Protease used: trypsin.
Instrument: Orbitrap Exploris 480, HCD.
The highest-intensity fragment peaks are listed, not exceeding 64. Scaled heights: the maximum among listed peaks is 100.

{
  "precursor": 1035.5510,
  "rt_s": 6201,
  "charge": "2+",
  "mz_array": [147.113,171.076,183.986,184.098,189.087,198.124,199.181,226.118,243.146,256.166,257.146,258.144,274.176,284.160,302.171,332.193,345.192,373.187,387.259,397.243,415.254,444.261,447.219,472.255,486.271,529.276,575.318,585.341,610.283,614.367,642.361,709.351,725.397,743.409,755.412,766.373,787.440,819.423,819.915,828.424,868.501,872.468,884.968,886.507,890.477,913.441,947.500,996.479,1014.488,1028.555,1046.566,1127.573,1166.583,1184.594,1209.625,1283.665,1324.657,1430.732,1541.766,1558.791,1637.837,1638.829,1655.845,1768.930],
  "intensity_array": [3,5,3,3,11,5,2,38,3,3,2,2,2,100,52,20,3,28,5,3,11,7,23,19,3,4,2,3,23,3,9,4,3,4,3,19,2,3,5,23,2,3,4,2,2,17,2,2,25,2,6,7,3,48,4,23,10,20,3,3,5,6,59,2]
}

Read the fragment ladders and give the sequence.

The precursor has m/z 1035.5510 and charge 2+, which gives a neutral mass of 2069.087 Da.

Stepping through the y ions from the C-terminus, beginning from water plus a proton (19.018):
y1 147.113: +128.095 = K
y3 332.193: +185.080 = perhaps A + N, or G + Q (order unknown)
y4 447.219: +115.026 = maybe D
y5 610.283: +163.064 = Y
y6 709.351: +99.068 = V
y7 766.373: +57.022 = G
y8 913.441: +147.068 = F
y9 1014.488: +101.047 = T
y10 1127.573: +113.085 = L/I
y11 1184.594: +57.021 = G
y12 1283.665: +99.071 = V
y13 1430.732: +147.067 = F
y14 1558.791: +128.059 = Q
y15 1655.845: +97.054 = P
y16 1768.930: +113.085 = L/I
Delta mass, final y ion to intact peptide (MH+): 301.16 = a stretch of undetermined residues

Take a proton (1.007) as the start and read the b series from the N-terminus:
b2 189.087: +188.080 = perhaps G + M, or S + T (order unknown)
b3 302.171: +113.084 = L/I
b4 415.254: +113.083 = L/I
b? 787.440: +372.186 = a stretch of undetermined residues
b? 886.507: +99.067 = V

Partial sequence: <gap 188.080>LLPQFVGLTFGVY<gap 115.026><gap 185.080>K. L stands for leucine or isoleucine, which have the same mass.

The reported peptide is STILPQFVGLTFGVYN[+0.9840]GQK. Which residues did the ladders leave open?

Gap 188.080 -> ST (188.080)
Gap 115.026 -> N[+0.9840] (115.027)
Gap 185.080 -> GQ (185.080)
Peptide mass: 2069.083 Da (calculated).

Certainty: 0.99
Fragment annotation: 284.160 b3-H2O | 1655.845 y15 | 302.171 b3 | 1184.594 y11 | 226.118 int(PQ) | 373.187 int(PQF) | 1014.488 y9 | 447.219 y4 | 1283.665 y12 | 610.283 y5 | 828.424 y15 2+ | 1430.732 y13 | 332.193 y3 | 472.255 int(PQFV) | 766.373 y7 | 913.441 y8 | 189.087 b2 | 415.254 b4 | 642.361 int(PQFVGL) | 1127.573 y10 | 1638.829 y15-NH3 | 819.915 y15-NH3 2+ | 198.124 int(PQ-CO) | 387.259 a4 | 1637.837 y15-H2O | 171.076 b2-H2O | 709.351 y6 | 529.276 int(PQFVG) | 884.968 y16 2+ | 1166.583 y11-H2O | 147.113 y1 | 1558.791 y14 | 486.271 int(LPQF) | 397.243 b4-H2O | 819.423 y15-H2O 2+ | 1541.766 y14-NH3 | 787.440 b7 | 886.507 b8 | 1768.930 y16 | 258.144 y2-NH3 | 274.176 a3 | 996.479 y9-H2O